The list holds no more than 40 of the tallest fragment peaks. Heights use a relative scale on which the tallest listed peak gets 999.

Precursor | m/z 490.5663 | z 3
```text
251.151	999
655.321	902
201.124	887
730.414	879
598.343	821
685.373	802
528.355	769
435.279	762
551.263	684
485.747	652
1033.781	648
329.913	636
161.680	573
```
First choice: IHNGESM[Oxidation]SYLFR
Est. probability: 90%
Modified residues: oxidation on M7 | Formula: C64H96N18O20S | Precursor error: +0.1 ppm | Matched intensity: 41% | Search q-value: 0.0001 | Protein match: Phosphoribosyl pyrophosphate synthase-associated protein 2 (Prpsap2, Q8R574) | Position in protein: 352-363 | Order not fixed by the main ion series: I1-H2, N3-E5, S6-M7, L10-R12
Fragment assignments:
```text
251.151	999 b_2
655.321	902 unknown
201.124	887 unknown
730.414	879 unknown
598.343	821 y_4
685.373	802 y_5
528.355	769 unknown
435.279	762 y_3
551.263	684 b_5
485.747	652 unknown
1033.781	648 unknown
329.913	636 unknown
161.680	573 unknown
```

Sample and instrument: Organism: Mus musculus. enzyme=trypsin. Instrument: Orbitrap Exploris 480 (fragmentation by HCD).